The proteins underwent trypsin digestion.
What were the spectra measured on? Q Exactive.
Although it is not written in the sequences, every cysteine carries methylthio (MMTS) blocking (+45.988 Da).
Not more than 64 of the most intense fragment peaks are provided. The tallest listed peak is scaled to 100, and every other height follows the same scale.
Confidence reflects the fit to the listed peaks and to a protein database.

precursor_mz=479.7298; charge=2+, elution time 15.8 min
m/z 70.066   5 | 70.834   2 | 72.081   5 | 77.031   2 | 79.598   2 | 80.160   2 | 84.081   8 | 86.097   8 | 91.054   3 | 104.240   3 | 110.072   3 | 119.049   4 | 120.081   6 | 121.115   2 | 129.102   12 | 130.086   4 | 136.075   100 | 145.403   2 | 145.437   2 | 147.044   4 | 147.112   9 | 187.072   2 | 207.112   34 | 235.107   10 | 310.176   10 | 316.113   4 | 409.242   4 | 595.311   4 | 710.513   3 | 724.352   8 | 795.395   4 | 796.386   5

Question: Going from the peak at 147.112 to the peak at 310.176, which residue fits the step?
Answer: A residue mass of 163.063, that of tyrosine (Y), matches the observed gap of 163.064.

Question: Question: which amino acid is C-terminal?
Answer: Lysine (K).

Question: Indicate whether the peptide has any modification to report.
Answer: The answer is no.

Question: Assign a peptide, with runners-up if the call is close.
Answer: YAEGEVYK
P(correct): 0.99
Next best: none found

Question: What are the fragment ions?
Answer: immonium V = 72.081; immonium K-NH3 = 84.081; y1-H2O = 129.102; y1-NH3 = 130.086; immonium Y = 136.075; y1 = 147.112; EG internal = 187.072; a2 = 207.112; b2 = 235.107; y2 = 310.176; EGE internal = 316.113; y3 = 409.242; y5 = 595.311; y6 = 724.352; y7 = 795.395

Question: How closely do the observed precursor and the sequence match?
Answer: theoretical_mz=479.7295; error=+0.7 ppm.

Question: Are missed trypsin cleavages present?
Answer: The peptide contains none.